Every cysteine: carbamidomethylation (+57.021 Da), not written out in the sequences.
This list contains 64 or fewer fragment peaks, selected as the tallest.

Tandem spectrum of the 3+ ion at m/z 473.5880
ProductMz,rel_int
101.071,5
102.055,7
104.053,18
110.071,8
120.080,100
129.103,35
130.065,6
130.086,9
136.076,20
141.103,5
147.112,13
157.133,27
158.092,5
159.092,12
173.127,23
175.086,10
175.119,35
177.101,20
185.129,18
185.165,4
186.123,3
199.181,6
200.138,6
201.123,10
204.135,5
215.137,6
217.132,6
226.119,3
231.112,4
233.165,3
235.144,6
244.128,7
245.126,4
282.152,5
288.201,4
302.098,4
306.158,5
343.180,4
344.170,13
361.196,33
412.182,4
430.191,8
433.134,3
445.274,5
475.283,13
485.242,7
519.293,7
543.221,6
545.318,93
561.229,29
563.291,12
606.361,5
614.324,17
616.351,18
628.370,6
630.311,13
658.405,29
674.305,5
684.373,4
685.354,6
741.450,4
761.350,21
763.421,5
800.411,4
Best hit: TVKDEGMLALWR
Confidence in the match: very strong
Not ruled out: none
Modified residues: none | Theoretical neutral mass: 1417.7388 Da | Intensity explained: 38% | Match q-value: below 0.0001 | Protein match: ADP,ATP carrier protein 3, mitochondrial (AAC3, O49447) | Measured neutral mass: 1417.742 Da
Fragment matches: imm E at 102.055; imm M at 104.053; y1-NH3 at 158.092; imm W at 159.092; a2 at 173.127; y1 at 175.119; b2 at 201.123; DEG internal at 302.098; y2-NH3 at 344.170; y2 at 361.196; KDEG internal at 430.191; y4 at 545.318; b6 at 630.311; y5 at 658.405; b7 at 761.350

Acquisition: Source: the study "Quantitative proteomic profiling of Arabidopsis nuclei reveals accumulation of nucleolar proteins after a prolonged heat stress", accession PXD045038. The material is from Arabidopsis thaliana. Recorded for this sample: strain: Col-0; material: seedling nuclei; time: 15-day-old seedlings; medium: MS medium with 1% sucrose; extract: nuclear protein extract. The sample was digested using trypsin. Spectra from Q Exactive Plus.